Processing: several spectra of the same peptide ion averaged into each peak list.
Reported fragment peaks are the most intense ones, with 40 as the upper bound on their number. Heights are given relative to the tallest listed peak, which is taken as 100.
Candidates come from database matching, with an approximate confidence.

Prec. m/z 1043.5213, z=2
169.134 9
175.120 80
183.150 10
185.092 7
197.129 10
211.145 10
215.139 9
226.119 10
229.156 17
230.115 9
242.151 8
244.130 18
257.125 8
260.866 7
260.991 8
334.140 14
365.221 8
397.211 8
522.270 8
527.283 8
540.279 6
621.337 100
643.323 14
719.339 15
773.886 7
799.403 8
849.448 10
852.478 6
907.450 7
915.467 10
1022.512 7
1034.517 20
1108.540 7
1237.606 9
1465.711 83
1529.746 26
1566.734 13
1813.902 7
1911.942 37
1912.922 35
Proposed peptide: GAQPSVPWREEIDAFLDR
Confidence: strong, 90%
Modified residues: none
Calculated monoisotopic mass: 2085.0280 Da
Matched intensity: 73%
Species: Escherichia coli
Residues whose order the peaks leave open: G1-Q3, P4-V6, P7-E11, I12-D13, A14-D17
Peak annotations:
m/z 169.13: VP-CO internal
m/z 175.12: y1
m/z 185.09: PS internal
m/z 197.13: VP internal
m/z 226.12: QP internal
m/z 257.13: b3
m/z 334.14: DAF internal
m/z 522.27: b6-H2O
m/z 540.28: b6
m/z 621.34: y5
m/z 719.34: y6-NH3
m/z 773.89: y12++
m/z 849.45: y7
m/z 915.47: y15++
m/z 1034.52: parent-H2O++
m/z 1237.61: b11
m/z 1465.71: b13
m/z 1529.75: y12-NH3
m/z 1911.94: b17
m/z 1912.92: b17 iso1

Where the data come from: Organism(s): Escherichia coli. The technique used to fragment the peptides was HCD.